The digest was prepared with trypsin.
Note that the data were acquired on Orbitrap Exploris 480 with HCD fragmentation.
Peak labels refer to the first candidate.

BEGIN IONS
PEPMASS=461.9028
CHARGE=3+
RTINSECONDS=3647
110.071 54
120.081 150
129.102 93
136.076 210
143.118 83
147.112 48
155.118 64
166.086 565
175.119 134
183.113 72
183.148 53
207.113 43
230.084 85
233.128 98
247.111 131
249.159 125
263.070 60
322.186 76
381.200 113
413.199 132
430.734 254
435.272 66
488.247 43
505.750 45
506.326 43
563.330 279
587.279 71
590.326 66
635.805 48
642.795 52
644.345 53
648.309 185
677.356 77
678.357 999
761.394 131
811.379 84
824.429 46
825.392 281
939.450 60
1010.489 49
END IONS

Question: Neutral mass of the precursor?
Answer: Take the m/z, subtract 1.00728, multiply what remains by 3, and you get 1382.687 Da.

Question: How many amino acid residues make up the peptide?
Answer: The peptide has 12 residues.

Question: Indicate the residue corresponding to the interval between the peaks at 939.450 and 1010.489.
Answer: It works out to 71.039, which fits alanine (A) (residue mass 71.037).

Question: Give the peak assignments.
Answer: y1 +R (175.119), y5 (590.326), y6 +S (677.356), y7 +F (824.429), y8 +D (939.450), y9 +A (1010.489), y9^2+ (505.750), y10^2+ +Y (587.279), y11^2+ +P (635.805), a2 (183.148), imm(F) (120.081), imm(Y) (136.076)

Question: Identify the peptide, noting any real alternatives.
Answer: LPYADFSSAEKR, probability 0.99
Apparently also in the isolation window: VM[Oxidation]DGALFR [z=2] - b2 (247.111), y2 (322.186), y3 (435.272), y5 (563.330), y6 (678.357), y7 (825.392)